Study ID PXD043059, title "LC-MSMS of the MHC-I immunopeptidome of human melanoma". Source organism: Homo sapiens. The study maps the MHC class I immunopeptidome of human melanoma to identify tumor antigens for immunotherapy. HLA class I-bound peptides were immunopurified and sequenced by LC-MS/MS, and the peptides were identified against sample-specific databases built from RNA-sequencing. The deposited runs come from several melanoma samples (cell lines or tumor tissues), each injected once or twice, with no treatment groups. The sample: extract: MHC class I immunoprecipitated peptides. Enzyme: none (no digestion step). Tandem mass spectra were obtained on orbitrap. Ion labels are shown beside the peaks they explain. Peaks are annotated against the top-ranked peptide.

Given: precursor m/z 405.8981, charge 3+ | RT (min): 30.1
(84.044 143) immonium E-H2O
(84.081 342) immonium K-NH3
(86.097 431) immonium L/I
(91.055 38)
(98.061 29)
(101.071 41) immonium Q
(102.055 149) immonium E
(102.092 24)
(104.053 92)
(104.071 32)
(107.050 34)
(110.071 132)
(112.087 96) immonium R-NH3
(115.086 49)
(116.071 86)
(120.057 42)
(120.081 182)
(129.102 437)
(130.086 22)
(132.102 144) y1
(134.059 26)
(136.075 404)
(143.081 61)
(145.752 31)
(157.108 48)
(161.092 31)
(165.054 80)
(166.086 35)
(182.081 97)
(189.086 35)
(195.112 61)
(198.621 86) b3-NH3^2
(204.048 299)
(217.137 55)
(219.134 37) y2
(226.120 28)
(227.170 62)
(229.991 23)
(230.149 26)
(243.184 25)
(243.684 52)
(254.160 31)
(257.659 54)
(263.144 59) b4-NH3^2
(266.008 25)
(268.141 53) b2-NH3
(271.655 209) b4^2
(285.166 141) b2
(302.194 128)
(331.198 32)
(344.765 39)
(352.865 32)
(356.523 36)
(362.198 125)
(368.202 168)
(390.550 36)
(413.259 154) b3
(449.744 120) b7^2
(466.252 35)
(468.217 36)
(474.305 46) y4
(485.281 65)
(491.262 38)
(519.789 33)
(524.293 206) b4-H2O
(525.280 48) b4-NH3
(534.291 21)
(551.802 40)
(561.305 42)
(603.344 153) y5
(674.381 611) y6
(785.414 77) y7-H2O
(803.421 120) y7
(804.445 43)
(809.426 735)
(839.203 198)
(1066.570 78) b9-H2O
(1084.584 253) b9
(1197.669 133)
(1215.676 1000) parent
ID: RQKEAERVSL
Conf.: 99%
Mods: none | Elemental formula: C50H90N18O17 | Calculated monoisotopic mass: 1214.6731 Da | Error: -0.5 ppm | Matched intensity: 50% | Backbone bonds with an ion: 8 of 9 | Protein match: Actin filament-associated protein 1 (AFAP1, Q8N556) | Position in protein: 623-632 | Residues the ladder does not order: R1-Q2